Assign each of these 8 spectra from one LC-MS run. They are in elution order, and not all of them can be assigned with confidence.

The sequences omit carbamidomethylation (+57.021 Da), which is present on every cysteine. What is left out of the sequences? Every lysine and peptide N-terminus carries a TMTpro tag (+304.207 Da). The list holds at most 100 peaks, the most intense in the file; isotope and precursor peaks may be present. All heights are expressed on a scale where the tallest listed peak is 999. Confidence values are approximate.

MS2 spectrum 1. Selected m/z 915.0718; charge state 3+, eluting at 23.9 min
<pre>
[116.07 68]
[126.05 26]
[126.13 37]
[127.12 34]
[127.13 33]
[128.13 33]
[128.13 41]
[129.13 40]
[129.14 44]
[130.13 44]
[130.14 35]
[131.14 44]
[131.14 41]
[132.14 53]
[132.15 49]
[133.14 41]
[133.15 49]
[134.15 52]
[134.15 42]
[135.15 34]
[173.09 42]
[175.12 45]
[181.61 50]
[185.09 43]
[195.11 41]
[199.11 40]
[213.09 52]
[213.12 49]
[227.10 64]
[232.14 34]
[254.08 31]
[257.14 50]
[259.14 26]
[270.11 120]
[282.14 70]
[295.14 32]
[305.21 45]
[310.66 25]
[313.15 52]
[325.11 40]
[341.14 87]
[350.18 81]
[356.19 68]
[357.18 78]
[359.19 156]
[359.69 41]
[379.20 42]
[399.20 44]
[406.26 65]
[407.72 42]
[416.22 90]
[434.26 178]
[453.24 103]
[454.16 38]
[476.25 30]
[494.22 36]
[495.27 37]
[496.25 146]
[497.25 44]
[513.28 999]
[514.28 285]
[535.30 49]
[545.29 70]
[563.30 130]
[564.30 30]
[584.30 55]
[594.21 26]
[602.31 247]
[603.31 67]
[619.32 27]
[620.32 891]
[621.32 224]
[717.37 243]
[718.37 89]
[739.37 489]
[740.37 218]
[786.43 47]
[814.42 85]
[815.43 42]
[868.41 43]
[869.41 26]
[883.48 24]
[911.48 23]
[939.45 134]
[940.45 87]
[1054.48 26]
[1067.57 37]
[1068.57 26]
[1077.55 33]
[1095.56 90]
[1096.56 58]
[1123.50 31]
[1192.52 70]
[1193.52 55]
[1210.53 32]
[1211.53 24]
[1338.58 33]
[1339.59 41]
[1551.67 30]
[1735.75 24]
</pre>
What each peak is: 126.13 tag reporter, 127.12 tag reporter, 127.13 tag reporter, 128.13 tag reporter, 128.13 tag reporter, 129.13 tag reporter, 129.14 tag reporter, 130.13 tag reporter, 130.14 tag reporter, 131.14 tag reporter, 131.14 tag reporter, 132.14 tag reporter, 132.15 tag reporter, 133.14 tag reporter, 133.15 tag reporter, 134.15 tag reporter, 134.15 tag reporter, 135.15 tag reporter, 175.12 y1, 185.09 int. PS, 195.11 int. PP, 199.11 int. EP-CO, 213.09 int. PD, 227.10 int. EP, 232.14 y2, 257.14 y5++, 270.11 int. PDG, 282.14 int. PPS, 305.21 tag ion, 313.15 y6-NH3++, 341.14 int. PDGA, 379.20 int. PPPS, 399.20 y4-NH3, 406.26 a1, 416.22 y4, 434.26 b1, 476.25 int. PPPPS, 494.22 int. PPSPD, 495.27 y5-H2O, 496.25 y5-NH3, 497.25 y5-NH3 isotope, 513.28 y5, 514.28 y5 isotope, 535.30 a2, 545.29 b2-H2O, 563.30 b2, 564.30 b2 isotope, 602.31 b3-H2O, 603.31 b3-H2O isotope, 620.32 b3, 621.32 b3 isotope, 717.37 b4, 718.37 b4 isotope, 739.37 y7, 740.37 y7 isotope, 786.43 a5, 814.42 b5, 815.43 b5 isotope, 868.41 y8, 869.41 y8 isotope, 883.48 a6, 911.48 b6, 939.45 y9, 940.45 y9 isotope, 1054.48 y10, 1067.57 a8, 1068.57 a8 isotope, 1077.55 b8-H2O, 1095.56 b8, 1096.56 b8 isotope, 1123.50 y11-H3PO4, 1210.53 y12-H3PO4, 1211.53 y12-H3PO4 isotope, 1338.58 y14-H3PO4, 1339.59 y14-H3PO4 isotope
Peptide matches: {"EEGPPPPSPDGASS[Phospho]DAEPEPPSGR": "medium, 65%", "EEGPPPPSPDGAS[Phospho]SDAEPEPPSGR": "very low, 30%"}

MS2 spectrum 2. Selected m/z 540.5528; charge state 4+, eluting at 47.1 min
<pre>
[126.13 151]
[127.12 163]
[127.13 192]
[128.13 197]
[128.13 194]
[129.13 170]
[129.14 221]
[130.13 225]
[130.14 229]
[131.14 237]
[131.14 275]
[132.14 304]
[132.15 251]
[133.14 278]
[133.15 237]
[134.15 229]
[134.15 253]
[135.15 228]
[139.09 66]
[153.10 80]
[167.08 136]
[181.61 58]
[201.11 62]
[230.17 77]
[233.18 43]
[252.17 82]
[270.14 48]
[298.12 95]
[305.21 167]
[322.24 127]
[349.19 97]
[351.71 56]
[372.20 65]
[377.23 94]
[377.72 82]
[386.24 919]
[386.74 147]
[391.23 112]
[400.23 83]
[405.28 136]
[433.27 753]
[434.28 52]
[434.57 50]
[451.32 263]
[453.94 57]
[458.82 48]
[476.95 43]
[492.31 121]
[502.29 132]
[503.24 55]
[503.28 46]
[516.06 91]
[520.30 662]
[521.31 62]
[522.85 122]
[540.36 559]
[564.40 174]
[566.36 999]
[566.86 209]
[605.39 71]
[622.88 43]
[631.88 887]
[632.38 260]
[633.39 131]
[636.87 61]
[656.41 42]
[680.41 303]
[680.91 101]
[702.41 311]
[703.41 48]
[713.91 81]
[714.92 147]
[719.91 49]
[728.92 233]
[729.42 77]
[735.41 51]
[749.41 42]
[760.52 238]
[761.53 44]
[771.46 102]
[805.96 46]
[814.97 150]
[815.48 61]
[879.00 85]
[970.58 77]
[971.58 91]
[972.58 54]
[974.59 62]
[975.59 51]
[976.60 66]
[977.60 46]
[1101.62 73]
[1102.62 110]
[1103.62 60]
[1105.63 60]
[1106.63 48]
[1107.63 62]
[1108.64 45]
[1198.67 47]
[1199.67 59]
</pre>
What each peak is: 126.13 tag reporter, 127.12 tag reporter, 127.13 tag reporter, 128.13 tag reporter, 128.13 tag reporter, 129.13 tag reporter, 129.14 tag reporter, 130.13 tag reporter, 130.14 tag reporter, 131.14 tag reporter, 131.14 tag reporter, 132.14 tag reporter, 132.15 tag reporter, 133.14 tag reporter, 133.15 tag reporter, 134.15 tag reporter, 134.15 tag reporter, 135.15 tag reporter, 305.21 tag ion, 372.20 int. SQR, 405.28 a1, 433.27 b1, 434.28 b1 isotope, 451.32 y1, 453.94 y9+++, 458.82 y5++, 492.31 a2, 502.29 b2-H2O, 503.24 int. MSQR, 503.28 b2-NH3, 516.06 prec-H3PO4++++, 520.30 b2, 521.31 b2 isotope, 522.85 y6++, 564.40 y2, 566.36 y7++, 566.86 y7++ isotope, 605.39 a3, 622.88 y8-H2O++, 631.88 y8++, 632.38 y8++ isotope, 680.41 y9++, 680.91 y9++ isotope, 702.41 b4-H3PO4, 703.41 b4-H3PO4 isotope, 714.92 y10-H3PO4++, 749.41 b11-H3PO4++, 760.52 y4, 761.53 y4 isotope, 771.46 y11-H3PO4++, 805.96 b12-H3PO4++, 814.97 y12-H3PO4++, 815.48 y12-H3PO4++ isotope
Peptide matches: {"QSLS[Phospho]PMSQRPVLK": "high, 99%"}

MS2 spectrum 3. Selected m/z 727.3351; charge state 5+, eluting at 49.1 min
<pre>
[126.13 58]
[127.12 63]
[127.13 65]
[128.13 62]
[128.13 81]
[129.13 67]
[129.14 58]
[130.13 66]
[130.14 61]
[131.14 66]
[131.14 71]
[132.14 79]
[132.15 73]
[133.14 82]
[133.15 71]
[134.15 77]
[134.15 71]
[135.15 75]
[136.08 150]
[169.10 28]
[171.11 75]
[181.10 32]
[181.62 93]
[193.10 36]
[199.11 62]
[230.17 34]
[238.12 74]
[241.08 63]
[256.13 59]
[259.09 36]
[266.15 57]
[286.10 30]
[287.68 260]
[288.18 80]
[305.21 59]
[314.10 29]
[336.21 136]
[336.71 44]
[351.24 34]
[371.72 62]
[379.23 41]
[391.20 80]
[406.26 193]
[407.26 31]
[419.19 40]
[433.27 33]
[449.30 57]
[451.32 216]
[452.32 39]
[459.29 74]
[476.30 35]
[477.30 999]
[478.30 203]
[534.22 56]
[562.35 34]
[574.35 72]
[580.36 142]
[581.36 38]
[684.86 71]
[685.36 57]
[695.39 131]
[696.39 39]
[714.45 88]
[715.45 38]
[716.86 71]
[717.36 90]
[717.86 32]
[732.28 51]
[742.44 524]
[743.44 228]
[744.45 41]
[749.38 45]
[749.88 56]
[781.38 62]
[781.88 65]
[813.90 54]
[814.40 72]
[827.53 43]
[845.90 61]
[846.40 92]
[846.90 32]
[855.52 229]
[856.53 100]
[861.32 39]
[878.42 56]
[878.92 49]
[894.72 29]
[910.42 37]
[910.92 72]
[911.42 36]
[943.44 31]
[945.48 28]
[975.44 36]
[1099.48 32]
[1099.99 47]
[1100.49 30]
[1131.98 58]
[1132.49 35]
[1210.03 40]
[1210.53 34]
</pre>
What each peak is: 126.13 tag reporter, 127.12 tag reporter, 127.13 tag reporter, 128.13 tag reporter, 128.13 tag reporter, 129.13 tag reporter, 129.14 tag reporter, 130.13 tag reporter, 130.14 tag reporter, 131.14 tag reporter, 131.14 tag reporter, 132.14 tag reporter, 132.15 tag reporter, 133.14 tag reporter, 133.15 tag reporter, 134.15 tag reporter, 134.15 tag reporter, 135.15 tag reporter, 136.08 imm Y, 169.10 int. AP, 171.11 int. PT-CO, 181.10 int. PT-H2O, 199.11 int. PT, 238.12 int. PTG-H2O, 241.08 int. EE-H2O, 256.13 int. PTG, 259.09 int. EE, 266.15 int. APP, 305.21 tag ion, 379.23 int. PPAL, 406.26 b1, 407.26 b1 isotope, 419.19 int. PTGY, 449.30 a2, 451.32 y1, 452.32 y1 isotope, 459.29 b2-H2O, 477.30 b2, 478.30 b2 isotope, 534.22 int. PTGYD, 562.35 y2-H2O, 574.35 b3, 580.36 y2, 581.36 y2 isotope, 684.86 y9-CH4SO++, 685.36 y9-CH4SO++ isotope, 695.39 y3, 696.39 y3 isotope, 714.45 a5, 715.45 a5 isotope, 716.86 y9++, 717.36 y9++ isotope, 717.86 y9++ 2nd isotope, 742.44 b5, 743.44 b5 isotope, 744.45 b5 2nd isotope, 749.38 y10-CH4SO++, 749.88 y10-CH4SO++ isotope, 781.38 y10++, 781.88 y10++ isotope, 813.90 y11-CH4SO++, 814.40 y11-CH4SO++ isotope, 827.53 a6, 845.90 y11++, 846.40 y11++ isotope, 846.90 y11++ 2nd isotope, 855.52 b6, 856.53 b6 isotope, 878.42 y12-CH4SO++, 878.92 y12-CH4SO++ isotope, 910.42 y12++, 910.92 y12++ isotope, 911.42 y12++ 2nd isotope, 945.48 y5
Peptide matches: {"TAPPALPTGYDS[Phospho]EEEEESRPM[Oxidation]SYDEK": "medium, 70%", "TAPPALPTGY[Phospho]DSEEEEESRPM[Oxidation]SYDEK": "very low, 15%", "TAPPALPT[Phospho]GYDSEEEEESRPM[Oxidation]SYDEK": "very low, 10%"}

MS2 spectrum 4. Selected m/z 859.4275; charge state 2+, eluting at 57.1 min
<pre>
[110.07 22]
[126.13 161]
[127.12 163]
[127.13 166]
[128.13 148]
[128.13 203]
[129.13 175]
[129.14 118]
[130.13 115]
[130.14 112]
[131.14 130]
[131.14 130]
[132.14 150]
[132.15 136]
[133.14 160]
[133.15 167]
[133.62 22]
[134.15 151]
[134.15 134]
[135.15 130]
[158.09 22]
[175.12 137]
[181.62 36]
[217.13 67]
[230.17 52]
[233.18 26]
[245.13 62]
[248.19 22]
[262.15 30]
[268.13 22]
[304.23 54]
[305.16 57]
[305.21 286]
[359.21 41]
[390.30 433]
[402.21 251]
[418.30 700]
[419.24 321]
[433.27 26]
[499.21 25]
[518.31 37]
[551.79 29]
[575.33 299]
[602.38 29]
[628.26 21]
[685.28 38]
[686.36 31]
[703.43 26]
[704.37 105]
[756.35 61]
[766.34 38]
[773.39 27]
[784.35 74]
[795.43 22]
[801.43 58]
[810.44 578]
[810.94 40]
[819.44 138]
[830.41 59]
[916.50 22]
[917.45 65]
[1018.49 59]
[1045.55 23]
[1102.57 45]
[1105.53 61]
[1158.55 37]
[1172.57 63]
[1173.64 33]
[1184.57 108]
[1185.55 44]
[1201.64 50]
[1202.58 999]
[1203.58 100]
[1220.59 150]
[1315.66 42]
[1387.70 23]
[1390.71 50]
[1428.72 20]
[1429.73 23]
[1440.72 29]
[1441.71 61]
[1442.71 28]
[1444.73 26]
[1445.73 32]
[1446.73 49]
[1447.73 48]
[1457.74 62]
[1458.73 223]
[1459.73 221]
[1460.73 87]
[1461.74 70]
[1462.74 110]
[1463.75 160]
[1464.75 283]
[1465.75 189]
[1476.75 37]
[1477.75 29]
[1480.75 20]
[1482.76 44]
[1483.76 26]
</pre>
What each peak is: 126.13 tag reporter, 127.12 tag reporter, 127.13 tag reporter, 128.13 tag reporter, 128.13 tag reporter, 129.13 tag reporter, 129.14 tag reporter, 130.13 tag reporter, 130.14 tag reporter, 131.14 tag reporter, 131.14 tag reporter, 132.14 tag reporter, 132.15 tag reporter, 133.14 tag reporter, 133.15 tag reporter, 134.15 tag reporter, 134.15 tag reporter, 135.15 tag reporter, 158.09 y1-NH3, 175.12 y1, 217.13 int. PF-CO, 245.13 int. PF, 305.16 y2-NH3, 305.21 tag ion, 390.30 a1, 402.21 y3-NH3, 418.30 b1, 419.24 y3, 499.21 y9-H2O++, 518.31 y4, 575.33 y5, 602.38 b3, 686.36 y6-H2O, 703.43 b4, 704.37 y6, 773.39 y7-H3PO4, 810.44 prec-H3PO4++, 810.94 prec-H3PO4++ isotope, 830.41 y8-H3PO4, 916.50 b7-H3PO4, 917.45 y9-H3PO4, 1018.49 y10-H3PO4, 1045.55 b8-H3PO4, 1102.57 b9-H3PO4, 1105.53 y11-H3PO4, 1201.64 b10-H3PO4, 1202.58 y12-H3PO4, 1203.58 y12-H3PO4 isotope
Peptide matches: {"LPSTSGS[Phospho]EGVPFR": "high, 99%"}

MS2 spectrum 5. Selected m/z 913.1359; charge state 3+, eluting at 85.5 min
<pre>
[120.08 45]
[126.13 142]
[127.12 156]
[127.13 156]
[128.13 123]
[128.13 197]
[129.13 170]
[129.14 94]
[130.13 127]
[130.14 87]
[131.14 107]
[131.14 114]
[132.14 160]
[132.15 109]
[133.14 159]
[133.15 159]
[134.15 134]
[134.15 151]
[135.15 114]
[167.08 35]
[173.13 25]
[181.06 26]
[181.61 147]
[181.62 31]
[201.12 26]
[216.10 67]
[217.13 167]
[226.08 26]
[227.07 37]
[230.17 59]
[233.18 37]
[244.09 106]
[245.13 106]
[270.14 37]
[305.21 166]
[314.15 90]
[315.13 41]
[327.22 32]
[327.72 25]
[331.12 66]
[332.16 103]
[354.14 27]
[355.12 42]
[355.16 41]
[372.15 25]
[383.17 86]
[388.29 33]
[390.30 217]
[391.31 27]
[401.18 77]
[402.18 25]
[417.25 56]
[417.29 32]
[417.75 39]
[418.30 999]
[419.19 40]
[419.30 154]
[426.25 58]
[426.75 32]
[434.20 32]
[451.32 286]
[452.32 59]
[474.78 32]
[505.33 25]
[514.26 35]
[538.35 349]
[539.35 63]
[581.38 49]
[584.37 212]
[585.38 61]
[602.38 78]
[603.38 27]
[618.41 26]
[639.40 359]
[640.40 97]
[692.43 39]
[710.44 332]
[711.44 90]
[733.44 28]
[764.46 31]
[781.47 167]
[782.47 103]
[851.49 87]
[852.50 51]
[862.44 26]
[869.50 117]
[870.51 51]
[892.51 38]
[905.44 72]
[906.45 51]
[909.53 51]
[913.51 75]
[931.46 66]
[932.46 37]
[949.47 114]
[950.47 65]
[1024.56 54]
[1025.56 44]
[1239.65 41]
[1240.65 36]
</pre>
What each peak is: 120.08 imm F, 126.13 tag reporter, 127.12 tag reporter, 127.13 tag reporter, 128.13 tag reporter, 128.13 tag reporter, 129.13 tag reporter, 129.14 tag reporter, 130.13 tag reporter, 130.14 tag reporter, 131.14 tag reporter, 131.14 tag reporter, 132.14 tag reporter, 132.15 tag reporter, 133.14 tag reporter, 133.15 tag reporter, 134.15 tag reporter, 134.15 tag reporter, 135.15 tag reporter, 173.13 int. SL-CO, 201.12 int. SL, 216.10 int. SQ, 217.13 int. PF-CO, 244.09 int. QD, 245.13 int. PF, 305.21 tag ion, 314.15 int. SPF-H2O, 315.13 int. DQA, 331.12 int. SQD, 332.16 int. SPF, 372.15 int. QDQ, 390.30 a1, 391.31 a1 isotope, 418.30 b1, 419.19 int. SPFS, 419.30 b1 isotope, 451.32 y1, 452.32 y1 isotope, 538.35 y2, 539.35 y2 isotope, 584.37 b3-H3PO4, 585.38 b3-H3PO4 isotope, 639.40 y3, 640.40 y3 isotope, 692.43 y4-H2O, 710.44 y4, 711.44 y4 isotope, 781.47 y5, 782.47 y5 isotope, 862.44 b5-H2O, 869.50 b6-H3PO4, 870.51 b6-H3PO4 isotope, 892.51 y6-NH3, 909.53 y6, 949.47 b6-H2O, 950.47 b6-H2O isotope, 1024.56 y7, 1025.56 y7 isotope, 1239.65 y9, 1240.65 y9 isotope
Peptide matches: {"LPS[Phospho]PTSPFSSLSQDQAATSK": "medium, 70%", "LPSPTS[Phospho]PFSSLSQDQAATSK": "very low, 15%", "LPSPT[Phospho]SPFSSLSQDQAATSK": "very low, 10%"}

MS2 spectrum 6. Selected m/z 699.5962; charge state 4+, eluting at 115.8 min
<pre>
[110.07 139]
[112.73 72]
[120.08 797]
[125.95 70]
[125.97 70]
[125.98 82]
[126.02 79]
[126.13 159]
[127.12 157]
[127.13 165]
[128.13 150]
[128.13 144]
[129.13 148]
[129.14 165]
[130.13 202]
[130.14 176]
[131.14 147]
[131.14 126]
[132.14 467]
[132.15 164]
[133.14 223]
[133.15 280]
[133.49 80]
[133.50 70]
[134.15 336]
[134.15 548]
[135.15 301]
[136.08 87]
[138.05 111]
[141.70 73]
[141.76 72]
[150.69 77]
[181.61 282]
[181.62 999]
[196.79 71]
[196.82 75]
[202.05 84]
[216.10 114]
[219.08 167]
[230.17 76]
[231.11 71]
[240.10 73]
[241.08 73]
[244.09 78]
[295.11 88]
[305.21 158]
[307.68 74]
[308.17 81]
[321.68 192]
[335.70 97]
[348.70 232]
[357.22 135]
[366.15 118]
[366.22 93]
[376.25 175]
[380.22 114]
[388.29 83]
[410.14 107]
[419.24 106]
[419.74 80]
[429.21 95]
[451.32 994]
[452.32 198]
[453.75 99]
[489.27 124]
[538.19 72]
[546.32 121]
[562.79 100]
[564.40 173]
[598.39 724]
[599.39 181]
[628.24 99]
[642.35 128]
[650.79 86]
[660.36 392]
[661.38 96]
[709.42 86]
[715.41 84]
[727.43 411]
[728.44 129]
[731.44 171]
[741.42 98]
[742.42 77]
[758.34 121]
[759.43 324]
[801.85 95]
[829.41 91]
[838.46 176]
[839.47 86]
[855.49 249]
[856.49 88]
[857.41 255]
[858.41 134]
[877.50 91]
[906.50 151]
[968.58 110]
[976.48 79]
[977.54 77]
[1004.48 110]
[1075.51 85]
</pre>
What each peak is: 120.08 imm F, 126.13 tag reporter, 127.12 tag reporter, 127.13 tag reporter, 128.13 tag reporter, 128.13 tag reporter, 129.13 tag reporter, 129.14 tag reporter, 130.13 tag reporter, 130.14 tag reporter, 131.14 tag reporter, 131.14 tag reporter, 132.14 tag reporter, 132.15 tag reporter, 133.14 tag reporter, 133.15 tag reporter, 134.15 tag reporter, 134.15 tag reporter, 135.15 tag reporter, 216.10 int. QS, 219.08 int. AM[Oxidation], 244.09 int. DQ, 295.11 int. M[Oxidation]F, 305.21 tag ion, 366.15 int. FAM[Oxidation], 376.25 b1, 410.14 int. M[Oxidation]FD, 419.24 y4-H2O++, 419.74 y4-H2O++ isotope, 451.32 y1, 452.32 y1 isotope, 538.19 int. M[Oxidation]FDQ, 546.32 b3-H3PO4, 598.39 y2, 599.39 y2 isotope, 660.36 b4-H3PO4, 709.42 y3-H2O, 727.43 y3, 728.44 y3 isotope, 758.34 b4, 759.43 b5-H3PO4, 829.41 a5, 838.46 y4-NH3, 839.47 y4-NH3 isotope, 855.49 y4, 856.49 y4 isotope, 857.41 b5, 858.41 b5 isotope, 906.50 b6-H3PO4, 968.58 y5, 976.48 a6, 977.54 b7-H3PO4, 1004.48 b6, 1075.51 b7
Peptide matches: {"ATS[Phospho]NVFAM[Oxidation]FDQSQIQEFK": "medium, 65%", "AT[Phospho]SNVFAM[Oxidation]FDQSQIQEFK": "very low, 35%"}

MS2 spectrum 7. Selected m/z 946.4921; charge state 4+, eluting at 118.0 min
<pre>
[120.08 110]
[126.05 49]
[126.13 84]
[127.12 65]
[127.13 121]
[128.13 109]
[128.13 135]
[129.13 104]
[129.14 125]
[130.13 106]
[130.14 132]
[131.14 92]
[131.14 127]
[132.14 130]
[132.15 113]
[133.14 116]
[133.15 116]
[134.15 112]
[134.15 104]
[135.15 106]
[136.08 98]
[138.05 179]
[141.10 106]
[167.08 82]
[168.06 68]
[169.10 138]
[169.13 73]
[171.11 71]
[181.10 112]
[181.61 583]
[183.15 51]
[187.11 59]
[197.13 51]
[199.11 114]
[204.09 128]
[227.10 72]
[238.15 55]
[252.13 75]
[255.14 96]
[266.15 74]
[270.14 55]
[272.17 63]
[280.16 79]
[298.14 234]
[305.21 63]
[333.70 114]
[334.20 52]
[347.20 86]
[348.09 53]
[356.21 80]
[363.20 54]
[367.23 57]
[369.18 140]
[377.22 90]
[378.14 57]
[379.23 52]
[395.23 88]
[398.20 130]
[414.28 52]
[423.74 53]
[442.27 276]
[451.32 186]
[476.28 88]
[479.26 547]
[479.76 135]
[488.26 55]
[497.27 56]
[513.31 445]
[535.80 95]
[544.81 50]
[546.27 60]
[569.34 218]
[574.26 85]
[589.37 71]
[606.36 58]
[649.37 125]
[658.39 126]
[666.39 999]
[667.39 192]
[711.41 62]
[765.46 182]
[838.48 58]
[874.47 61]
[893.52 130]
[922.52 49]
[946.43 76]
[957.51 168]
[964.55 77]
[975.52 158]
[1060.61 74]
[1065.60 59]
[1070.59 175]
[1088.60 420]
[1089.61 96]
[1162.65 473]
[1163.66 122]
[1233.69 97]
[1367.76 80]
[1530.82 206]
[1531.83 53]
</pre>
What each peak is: 126.13 tag reporter, 127.12 tag reporter, 127.13 tag reporter, 128.13 tag reporter, 128.13 tag reporter, 129.13 tag reporter, 129.14 tag reporter, 130.13 tag reporter, 130.14 tag reporter, 131.14 tag reporter, 131.14 tag reporter, 132.14 tag reporter, 132.15 tag reporter, 133.14 tag reporter, 133.15 tag reporter, 134.15 tag reporter, 134.15 tag reporter, 135.15 tag reporter, 136.08 imm Y, 141.10 int. AP-CO, 169.10 int. AP, 169.13 int. PV-CO, 171.11 int. PT-CO, 181.10 int. PT-H2O, 197.13 int. PV, 199.11 int. PT, 252.13 int. APT-H2O, 255.14 y2-NH3, 270.14 int. APT, 272.17 y2, 298.14 int. PAE, 305.21 tag ion, 333.70 y6++, 334.20 y6++ isotope, 347.20 b4-H2O++, 356.21 b4++, 369.18 int. PAEA, 378.14 int. PLS[Phospho], 395.23 int. PPSL, 398.20 int. PTAQ, 414.28 a1, 442.27 b1, 479.26 b6-H2O++, 479.76 b6-H2O++ isotope, 488.26 b6++, 497.27 int. PTAQV, 513.31 b2, 535.80 b7-H2O++, 544.81 b7++, 569.34 y5, 574.26 int. PLS[Phospho]PV, 649.37 y6-NH3, 666.39 y6, 667.39 y6 isotope, 711.41 b4, 765.46 y7, 874.47 b5, 893.52 y8, 957.51 b6-H2O, 964.55 y9, 975.52 b6, 1060.61 a7, 1065.60 y10, 1070.59 b7-H2O, 1088.60 b7, 1089.61 b7 isotope, 1162.65 y11, 1163.66 y11 isotope, 1233.69 y12, 1367.76 b10-H3PO4, 1530.82 y15, 1531.83 y15 isotope
Peptide matches: {"HAPTYTIPLS[Phospho]PVLS[Phospho]PTLPAEAPTAQVPPSLPR": "fairly high, 90%", "HAPTYTIPLS[Phospho]PVLSPT[Phospho]LPAEAPTAQVPPSLPR": "very low, 10%"}

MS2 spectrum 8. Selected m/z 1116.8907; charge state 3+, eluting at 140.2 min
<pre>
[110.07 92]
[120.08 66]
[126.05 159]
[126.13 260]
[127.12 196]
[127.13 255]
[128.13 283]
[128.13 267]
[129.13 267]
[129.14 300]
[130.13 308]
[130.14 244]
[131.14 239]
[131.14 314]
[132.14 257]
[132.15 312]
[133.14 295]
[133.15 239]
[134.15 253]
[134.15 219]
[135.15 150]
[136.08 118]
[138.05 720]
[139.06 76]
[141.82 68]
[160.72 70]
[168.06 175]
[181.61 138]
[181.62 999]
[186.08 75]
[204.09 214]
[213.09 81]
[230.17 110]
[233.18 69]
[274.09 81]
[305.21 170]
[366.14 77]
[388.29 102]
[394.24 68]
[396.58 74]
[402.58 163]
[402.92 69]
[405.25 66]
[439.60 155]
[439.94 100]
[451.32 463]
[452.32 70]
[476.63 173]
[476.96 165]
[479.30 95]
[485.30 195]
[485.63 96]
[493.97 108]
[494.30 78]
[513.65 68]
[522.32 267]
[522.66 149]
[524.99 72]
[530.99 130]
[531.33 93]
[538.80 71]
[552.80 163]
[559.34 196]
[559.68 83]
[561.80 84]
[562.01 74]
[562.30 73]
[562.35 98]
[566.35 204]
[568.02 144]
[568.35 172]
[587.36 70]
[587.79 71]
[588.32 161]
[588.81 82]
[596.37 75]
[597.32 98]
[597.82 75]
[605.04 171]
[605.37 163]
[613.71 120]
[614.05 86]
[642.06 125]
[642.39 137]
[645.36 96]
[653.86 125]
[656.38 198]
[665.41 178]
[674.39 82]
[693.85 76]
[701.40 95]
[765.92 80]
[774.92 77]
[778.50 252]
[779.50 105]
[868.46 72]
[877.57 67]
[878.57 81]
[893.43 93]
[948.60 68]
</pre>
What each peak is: 110.07 imm H, 126.13 tag reporter, 127.12 tag reporter, 127.13 tag reporter, 128.13 tag reporter, 128.13 tag reporter, 129.13 tag reporter, 129.14 tag reporter, 130.13 tag reporter, 130.14 tag reporter, 131.14 tag reporter, 131.14 tag reporter, 132.14 tag reporter, 132.15 tag reporter, 133.14 tag reporter, 133.15 tag reporter, 134.15 tag reporter, 134.15 tag reporter, 135.15 tag reporter, 305.21 tag ion, 451.32 y1, 452.32 y1 isotope, 561.80 b8-H3PO4++, 562.30 b8-H3PO4++ isotope, 566.35 y2, 587.36 b3-H2O, 597.32 b9-H3PO4++, 597.82 b9-H3PO4++ isotope, 653.86 b10-H3PO4++, 665.41 y3, 674.39 b4-H3PO4, 693.85 b10-H2O++, 774.92 b12-H3PO4++, 778.50 y4, 779.50 y4 isotope, 877.57 y5, 948.60 y6
Peptide matches: {"RGSS[Phospho]PDVHALLEITEES[Phospho]DAVLVDK": "low, 40%", "RGSS[Phospho]PDVHALLEIT[Phospho]EESDAVLVDK": "very low, 25%", "RGS[Phospho]SPDVHALLEITEES[Phospho]DAVLVDK": "very low, 20%", "RGS[Phospho]SPDVHALLEIT[Phospho]EESDAVLVDK": "very low, 10%"}

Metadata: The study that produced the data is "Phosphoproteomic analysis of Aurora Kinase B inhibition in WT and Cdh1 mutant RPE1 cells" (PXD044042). The sample analysed here came from Homo sapiens. The study asks how inhibition of Aurora kinase B with barasertib changes protein phosphorylation in wild-type and Cdh1 mutant RPE1 cells. Conditions were multiplexed with TMT16 labelling, and phosphopeptides were enriched and analysed; both runs hold the pooled labelled mix. Sample details: strain: RPE1; material: cells; tmt mix: wild type and Cdh1 mutant, barasertib and untreated. The protease here was trypsin. Instrument used: Orbitrap Eclipse. Fragmentation used: HCD.